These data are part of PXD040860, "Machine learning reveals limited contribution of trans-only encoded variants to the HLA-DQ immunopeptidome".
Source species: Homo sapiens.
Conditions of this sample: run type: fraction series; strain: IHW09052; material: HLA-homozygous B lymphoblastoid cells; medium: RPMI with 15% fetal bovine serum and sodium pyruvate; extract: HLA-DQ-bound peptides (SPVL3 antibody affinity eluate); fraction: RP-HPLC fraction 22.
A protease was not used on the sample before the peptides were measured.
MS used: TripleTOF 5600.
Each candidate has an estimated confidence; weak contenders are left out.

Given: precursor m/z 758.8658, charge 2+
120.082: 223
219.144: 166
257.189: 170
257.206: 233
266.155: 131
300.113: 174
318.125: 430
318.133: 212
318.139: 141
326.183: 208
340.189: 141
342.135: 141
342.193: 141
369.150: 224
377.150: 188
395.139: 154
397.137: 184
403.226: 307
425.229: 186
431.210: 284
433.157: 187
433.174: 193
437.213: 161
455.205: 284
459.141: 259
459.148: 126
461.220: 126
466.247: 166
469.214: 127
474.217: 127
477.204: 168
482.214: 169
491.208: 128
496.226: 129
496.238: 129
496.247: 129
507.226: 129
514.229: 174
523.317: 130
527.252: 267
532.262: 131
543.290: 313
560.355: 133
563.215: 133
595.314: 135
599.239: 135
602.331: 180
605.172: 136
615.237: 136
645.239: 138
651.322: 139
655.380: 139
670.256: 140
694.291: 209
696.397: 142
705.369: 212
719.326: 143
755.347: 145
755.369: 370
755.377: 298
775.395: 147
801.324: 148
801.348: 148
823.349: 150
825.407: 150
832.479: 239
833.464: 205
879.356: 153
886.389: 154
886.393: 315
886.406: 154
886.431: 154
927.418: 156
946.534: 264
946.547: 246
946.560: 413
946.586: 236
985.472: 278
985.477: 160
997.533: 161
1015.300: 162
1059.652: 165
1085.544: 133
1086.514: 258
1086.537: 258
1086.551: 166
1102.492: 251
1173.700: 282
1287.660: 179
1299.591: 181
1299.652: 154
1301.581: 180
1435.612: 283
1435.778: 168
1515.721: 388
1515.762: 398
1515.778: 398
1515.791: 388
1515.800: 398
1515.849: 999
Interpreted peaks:
b3: 318.13
y3: 326.18
b4: 431.21
y5: 527.25
b5: 532.26
y7: 755.37
y8: 886.41
y9: 985.48
y10: 1086.51
What it could be: {"TDTITVMVENSHGL": "90%"}
Intensity explained: 10%
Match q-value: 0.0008
Stretches of unproven order: T1-T3, V8-E9, N10-S11, H12-L14